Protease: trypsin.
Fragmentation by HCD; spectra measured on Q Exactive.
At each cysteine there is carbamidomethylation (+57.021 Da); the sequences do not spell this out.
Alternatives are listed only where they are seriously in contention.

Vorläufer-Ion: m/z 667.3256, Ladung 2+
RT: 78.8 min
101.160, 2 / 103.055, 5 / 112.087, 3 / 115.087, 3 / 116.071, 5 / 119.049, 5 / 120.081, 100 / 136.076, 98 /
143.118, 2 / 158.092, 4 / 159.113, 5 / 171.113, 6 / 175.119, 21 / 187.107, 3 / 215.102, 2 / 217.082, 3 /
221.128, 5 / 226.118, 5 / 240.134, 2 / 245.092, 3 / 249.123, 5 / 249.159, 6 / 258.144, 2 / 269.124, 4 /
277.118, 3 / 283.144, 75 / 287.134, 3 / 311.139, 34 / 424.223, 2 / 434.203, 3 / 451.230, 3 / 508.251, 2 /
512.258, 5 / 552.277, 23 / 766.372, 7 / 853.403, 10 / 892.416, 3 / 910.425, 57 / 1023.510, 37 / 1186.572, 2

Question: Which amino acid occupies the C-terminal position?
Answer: Arginine, i.e. R.

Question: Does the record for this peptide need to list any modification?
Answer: No.

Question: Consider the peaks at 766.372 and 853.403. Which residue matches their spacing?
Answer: Peak-to-peak difference 87.031; matches serine (S), residue mass 87.032.

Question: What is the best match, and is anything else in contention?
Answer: FYIGSVDTFER
Estimated confidence: very strong
Close rivals: none

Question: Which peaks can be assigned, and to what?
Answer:
mz,ion
112.087,Imm-R-NH3
120.081,Imm-F
136.076,Imm-Y
143.118,int(IG-CO)
158.092,y1-NH3+
159.113,int(SV-CO)
171.113,int(IG)
175.119,y1+
187.107,int(SV)
215.102,int(VD)
217.082,int(DT)
221.128,int(TF-CO)
240.134,int(IGS-H2O)
249.123,int(TF)
258.144,int(IGS)
277.118,int(FE)
283.144,a2+
287.134,y2-NH3+
311.139,b2+
424.223,b3+
434.203,y3-NH3+
451.230,y3+
512.258,y9++
552.277,y4+
766.372,y6+
853.403,y7+
892.416,y8-H2O+
910.425,y8+
1023.510,y9+
1186.572,y10+

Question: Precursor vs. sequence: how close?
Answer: The error is +1.2 ppm, given a calculated m/z of 667.3248.

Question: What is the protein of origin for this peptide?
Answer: BMA-SPG-7, isoform d (bma-spg-7, A0A0I9NBH9), residues 225 to 235.

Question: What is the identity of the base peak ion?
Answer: Assignment for m/z 120.081: Imm-F, i.e. the immonium ion of phenylalanine.